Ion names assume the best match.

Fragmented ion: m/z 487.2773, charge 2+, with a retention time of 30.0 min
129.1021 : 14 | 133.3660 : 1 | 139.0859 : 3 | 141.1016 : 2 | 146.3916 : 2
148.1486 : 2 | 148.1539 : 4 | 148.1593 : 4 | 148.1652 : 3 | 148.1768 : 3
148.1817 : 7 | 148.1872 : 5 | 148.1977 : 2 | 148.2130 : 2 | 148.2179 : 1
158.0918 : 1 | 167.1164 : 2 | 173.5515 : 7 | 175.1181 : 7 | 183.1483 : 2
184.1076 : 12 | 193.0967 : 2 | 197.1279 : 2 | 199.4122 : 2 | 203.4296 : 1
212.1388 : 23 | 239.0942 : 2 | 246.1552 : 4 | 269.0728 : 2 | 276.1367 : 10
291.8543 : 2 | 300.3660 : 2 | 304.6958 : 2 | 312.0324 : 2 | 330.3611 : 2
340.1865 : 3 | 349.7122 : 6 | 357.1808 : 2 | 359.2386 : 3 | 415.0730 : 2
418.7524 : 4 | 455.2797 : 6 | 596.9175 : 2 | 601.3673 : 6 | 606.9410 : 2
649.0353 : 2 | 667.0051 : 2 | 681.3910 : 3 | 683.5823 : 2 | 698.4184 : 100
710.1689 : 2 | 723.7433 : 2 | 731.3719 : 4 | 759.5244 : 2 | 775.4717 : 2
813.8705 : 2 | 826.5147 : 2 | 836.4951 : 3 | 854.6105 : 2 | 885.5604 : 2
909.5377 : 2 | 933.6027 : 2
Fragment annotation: {"y1-NH3": 158.0918, "y1": 175.1181, "b2-CH4SO": 212.1388, "y2": 246.1552, "b2": 276.1367, "internal PLE": 340.1865, "y6++": 349.7122, "y3": 359.2386, "p-CH4SO++": 455.2797, "y5": 601.3673, "y6-NH3": 681.3910, "y6": 698.4184, "y7": 826.5147}
Putative peptide: M[Oxidation]KPLELAR
Certainty: very strong
Cleavages seen: 6 of 7; Order taken from the database: L4-E5

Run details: Proteins were proteolysed with trypsin. Measurements were performed with Orbitrap Fusion as the instrument.